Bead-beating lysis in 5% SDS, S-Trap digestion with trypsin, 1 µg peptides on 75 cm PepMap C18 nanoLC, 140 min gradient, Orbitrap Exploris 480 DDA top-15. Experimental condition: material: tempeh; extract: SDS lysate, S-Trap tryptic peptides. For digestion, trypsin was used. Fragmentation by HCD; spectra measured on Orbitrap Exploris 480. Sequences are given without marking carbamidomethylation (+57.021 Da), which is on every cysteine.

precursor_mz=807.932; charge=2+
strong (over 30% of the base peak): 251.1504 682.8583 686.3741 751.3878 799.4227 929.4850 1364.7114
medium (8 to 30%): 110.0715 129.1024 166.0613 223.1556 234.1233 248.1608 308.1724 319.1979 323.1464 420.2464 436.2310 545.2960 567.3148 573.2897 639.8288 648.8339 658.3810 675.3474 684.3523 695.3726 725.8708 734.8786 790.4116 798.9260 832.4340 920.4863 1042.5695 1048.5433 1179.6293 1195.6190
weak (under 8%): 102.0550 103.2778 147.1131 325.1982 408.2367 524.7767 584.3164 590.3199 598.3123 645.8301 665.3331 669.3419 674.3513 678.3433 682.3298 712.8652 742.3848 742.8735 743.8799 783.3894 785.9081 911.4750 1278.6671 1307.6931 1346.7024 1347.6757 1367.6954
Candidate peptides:
1) IHGQHLPHQFTATK (0.99)
PTMs: none; Chemical formula: C73H111N23O19; Theoretical neutral mass: 1613.8427 Da; Share of listed intensity explained: 90%; Bond coverage: 13 of 13; Precursor neutral mass: 1613.849 Da; Order not shown by the fragments: none
Assigned peaks: 147.11 -> y1; 248.16 -> y2; 319.20 -> y3; 420.25 -> y4; 567.31 -> y5; 695.37 -> y6; 832.43 -> y7; 929.49 -> y8; 1042.57 -> y9; 1179.63 -> y10; 590.32 -> y10++; 1307.69 -> y11; 1364.71 -> y12; 682.86 -> y12++; 751.39 -> y13++; 251.15 -> b2; 308.17 -> b3; 436.23 -> b4; 573.29 -> b5; 686.37 -> b6; 920.49 -> b8; 1048.54 -> b9; 524.78 -> b9++; 1195.62 -> b10; 598.31 -> b10++; 648.83 -> b11++; 1367.70 -> b12; 684.35 -> b12++; 734.88 -> b13++; 129.10 -> y1-H2O; 678.34 -> y6-NH3; 911.48 -> y8-H2O; 645.83 -> y11-NH3++; 1346.70 -> y12-H2O; 1347.68 -> y12-NH3; 674.35 -> y12-NH3++; 742.38 -> y13-H2O++; 742.87 -> y13-NH3++; 669.34 -> b6-NH3; 639.83 -> b11-H2O++; 675.35 -> b12-H2O++; 725.87 -> b13-H2O++; 223.16 -> a2; 408.24 -> a4; 545.30 -> a5; 658.38 -> a6; 798.93 -> precursor-H2O++; 799.42 -> precursor-NH3++; 323.15 -> internal HGQ; 682.33 -> internal PHQFTA; 110.07 -> imm. H